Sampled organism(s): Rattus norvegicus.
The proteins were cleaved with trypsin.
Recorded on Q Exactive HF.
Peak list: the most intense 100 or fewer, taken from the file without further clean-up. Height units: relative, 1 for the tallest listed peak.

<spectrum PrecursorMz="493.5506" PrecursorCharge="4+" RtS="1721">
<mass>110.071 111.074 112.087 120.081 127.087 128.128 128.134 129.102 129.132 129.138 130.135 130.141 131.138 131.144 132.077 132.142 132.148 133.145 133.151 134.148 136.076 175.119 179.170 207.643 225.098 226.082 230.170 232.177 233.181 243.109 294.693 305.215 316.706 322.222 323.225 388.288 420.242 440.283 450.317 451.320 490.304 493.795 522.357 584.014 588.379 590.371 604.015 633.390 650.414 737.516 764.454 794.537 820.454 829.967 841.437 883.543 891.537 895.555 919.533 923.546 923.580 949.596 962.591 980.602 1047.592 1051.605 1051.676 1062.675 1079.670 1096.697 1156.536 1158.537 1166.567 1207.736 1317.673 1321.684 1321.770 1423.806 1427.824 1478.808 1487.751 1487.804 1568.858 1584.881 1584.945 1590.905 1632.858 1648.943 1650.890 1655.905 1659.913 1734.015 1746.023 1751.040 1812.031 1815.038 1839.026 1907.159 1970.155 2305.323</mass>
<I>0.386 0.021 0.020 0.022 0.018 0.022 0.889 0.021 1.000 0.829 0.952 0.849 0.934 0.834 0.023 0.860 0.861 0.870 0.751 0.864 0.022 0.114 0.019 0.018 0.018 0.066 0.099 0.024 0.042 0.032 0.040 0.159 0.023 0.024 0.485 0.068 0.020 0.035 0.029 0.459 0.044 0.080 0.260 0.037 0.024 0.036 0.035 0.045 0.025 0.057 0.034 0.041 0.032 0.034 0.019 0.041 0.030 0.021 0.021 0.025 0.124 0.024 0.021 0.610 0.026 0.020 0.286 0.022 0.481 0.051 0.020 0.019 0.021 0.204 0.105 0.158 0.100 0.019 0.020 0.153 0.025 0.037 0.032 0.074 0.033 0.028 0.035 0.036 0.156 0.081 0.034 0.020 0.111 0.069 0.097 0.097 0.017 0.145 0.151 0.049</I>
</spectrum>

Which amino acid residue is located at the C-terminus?
The residue is lysine (K).

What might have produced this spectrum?
[+304.2071]-K[+304.2071]GEGVQNQAK[+304.2071]
Estimated confidence: near certain

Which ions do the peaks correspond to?
y1: 451.32
y2: 522.36
y3: 650.41
y4: 764.45
b1: 737.52
b2: 794.54
b3: 923.58
b4: 980.60
b5: 1079.67
b6: 1207.74
b7: 1321.77
y3-NH3: 633.39
b4-H2O: 962.59
a5: 1051.68
tag ion: 305.22
tag reporter: 128.13
tag reporter: 128.13
tag reporter: 129.13
tag reporter: 129.14
tag reporter: 130.14
tag reporter: 130.14
tag reporter: 131.14
tag reporter: 131.14
tag reporter: 132.14
tag reporter: 132.15
tag reporter: 133.15
tag reporter: 133.15
tag reporter: 134.15

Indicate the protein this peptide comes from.
Ribosome-binding protein 1 (Rrbp1, F1M853), residues 220 to 229.

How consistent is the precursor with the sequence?
The calculated m/z equals 493.5505; accordingly, the error equals +0.1 ppm.

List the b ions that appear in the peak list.
b1, b2, b3, b4, b5, b6 and b7.